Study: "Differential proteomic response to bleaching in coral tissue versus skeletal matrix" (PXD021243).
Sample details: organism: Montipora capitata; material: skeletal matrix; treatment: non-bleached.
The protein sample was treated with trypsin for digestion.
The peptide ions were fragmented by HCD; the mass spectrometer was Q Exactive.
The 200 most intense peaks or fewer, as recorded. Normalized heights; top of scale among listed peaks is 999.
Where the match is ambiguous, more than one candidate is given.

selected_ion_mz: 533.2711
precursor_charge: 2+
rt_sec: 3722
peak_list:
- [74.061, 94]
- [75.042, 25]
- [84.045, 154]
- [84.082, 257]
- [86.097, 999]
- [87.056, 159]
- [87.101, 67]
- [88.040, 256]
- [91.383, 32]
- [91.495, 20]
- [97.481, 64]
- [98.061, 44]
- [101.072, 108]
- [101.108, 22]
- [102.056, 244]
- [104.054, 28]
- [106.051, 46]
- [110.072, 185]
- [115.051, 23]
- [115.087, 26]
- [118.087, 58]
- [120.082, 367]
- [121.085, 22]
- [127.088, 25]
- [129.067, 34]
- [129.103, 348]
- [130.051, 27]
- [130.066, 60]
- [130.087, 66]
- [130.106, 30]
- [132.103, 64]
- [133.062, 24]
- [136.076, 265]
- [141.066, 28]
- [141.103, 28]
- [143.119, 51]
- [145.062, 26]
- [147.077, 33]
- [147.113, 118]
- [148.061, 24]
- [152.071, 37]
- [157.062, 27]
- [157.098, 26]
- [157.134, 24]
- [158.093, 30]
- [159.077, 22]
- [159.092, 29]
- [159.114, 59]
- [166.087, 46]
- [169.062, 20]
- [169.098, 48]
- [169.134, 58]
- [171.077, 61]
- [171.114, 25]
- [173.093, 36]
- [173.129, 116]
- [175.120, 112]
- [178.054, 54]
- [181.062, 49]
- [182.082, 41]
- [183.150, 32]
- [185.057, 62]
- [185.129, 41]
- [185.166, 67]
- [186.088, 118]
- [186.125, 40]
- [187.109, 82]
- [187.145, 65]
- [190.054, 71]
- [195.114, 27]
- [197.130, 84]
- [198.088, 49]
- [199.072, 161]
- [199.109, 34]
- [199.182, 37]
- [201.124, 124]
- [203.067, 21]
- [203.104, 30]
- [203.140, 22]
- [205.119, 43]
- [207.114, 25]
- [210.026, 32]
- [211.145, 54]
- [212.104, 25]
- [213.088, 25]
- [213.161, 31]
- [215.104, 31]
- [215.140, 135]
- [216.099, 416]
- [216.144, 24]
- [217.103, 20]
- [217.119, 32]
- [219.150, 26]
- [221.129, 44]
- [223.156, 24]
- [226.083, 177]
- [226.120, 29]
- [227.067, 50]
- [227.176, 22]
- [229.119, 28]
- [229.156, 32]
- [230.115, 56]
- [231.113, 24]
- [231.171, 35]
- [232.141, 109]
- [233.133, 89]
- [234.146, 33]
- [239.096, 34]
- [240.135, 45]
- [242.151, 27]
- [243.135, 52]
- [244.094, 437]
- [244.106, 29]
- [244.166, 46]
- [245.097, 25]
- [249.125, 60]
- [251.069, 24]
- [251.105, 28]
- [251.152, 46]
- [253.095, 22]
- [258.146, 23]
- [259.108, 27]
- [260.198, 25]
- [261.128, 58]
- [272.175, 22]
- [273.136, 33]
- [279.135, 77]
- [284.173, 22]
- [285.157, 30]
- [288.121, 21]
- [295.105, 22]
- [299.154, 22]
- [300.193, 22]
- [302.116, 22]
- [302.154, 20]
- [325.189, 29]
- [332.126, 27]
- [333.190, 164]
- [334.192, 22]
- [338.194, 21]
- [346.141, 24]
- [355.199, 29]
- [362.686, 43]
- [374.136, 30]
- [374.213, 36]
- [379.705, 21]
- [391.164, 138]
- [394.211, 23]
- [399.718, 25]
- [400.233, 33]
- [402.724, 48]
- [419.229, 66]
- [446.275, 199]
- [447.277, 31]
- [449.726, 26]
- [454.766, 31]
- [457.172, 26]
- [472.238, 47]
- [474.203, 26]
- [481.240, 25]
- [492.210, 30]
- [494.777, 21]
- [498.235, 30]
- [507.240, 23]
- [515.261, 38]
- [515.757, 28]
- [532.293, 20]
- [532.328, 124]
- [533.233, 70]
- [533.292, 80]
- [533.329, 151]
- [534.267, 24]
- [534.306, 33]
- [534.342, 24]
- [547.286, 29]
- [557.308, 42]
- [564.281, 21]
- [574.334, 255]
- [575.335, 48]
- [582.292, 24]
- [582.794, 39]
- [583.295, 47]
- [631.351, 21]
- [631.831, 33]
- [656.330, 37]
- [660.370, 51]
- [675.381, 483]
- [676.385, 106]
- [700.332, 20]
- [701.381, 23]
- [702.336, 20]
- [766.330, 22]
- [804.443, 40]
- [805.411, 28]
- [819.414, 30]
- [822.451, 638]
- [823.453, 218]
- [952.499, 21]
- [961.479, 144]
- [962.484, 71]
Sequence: NEFTQLTGR (0.99)
Mods: none | Elemental formula: C45H72N14O16 | Error: +2.4 ppm | Intensity explained: 48% | Bonds covered: 7 of 8 | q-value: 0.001 | Stretches of unproven order: N1-E2
Assigned peaks: 74.061 (immonium T); 84.045 (immonium E-18); 86.097 (immonium L/I); 87.056 (a1); 87.101 (immonium L/I 13C); 101.072 (immonium Q); 102.056 (immonium E); 120.082 (immonium F); 121.085 (immonium F 13C); 141.066 (int. TG-18); 158.093 (y1-17); 159.077 (int. TG); 175.120 (y1); 187.145 (int. LT-28); 197.130 (int. LT-18); 212.104 (int. TQ-18); 215.140 (int. LT); 216.099 (a2); 216.144 (int. LT 13C); 217.103 (a2 13C); 221.129 (int. FT-28); 226.083 (b2-18); 227.067 (b2-17); 230.115 (int. TQ); 231.113 (int. FT-18); 232.141 (y2); 242.151 (int. QL); 244.094 (b2); 245.097 (b2 13C); 249.125 (int. FT); 333.190 (y3); 334.192 (y3 13C); 338.194 (y6^2); 374.136 (b3-17); 391.164 (b3); 402.724 (y7-18^2); 446.275 (y4); 447.277 (y4 13C); 474.203 (b4-18); 492.210 (b4); 557.308 (y5-17); 574.334 (y5); 575.335 (y5 13C); 675.381 (y6); 676.385 (y6 13C); 804.443 (y7-18); 822.451 (y7); 823.453 (y7 13C)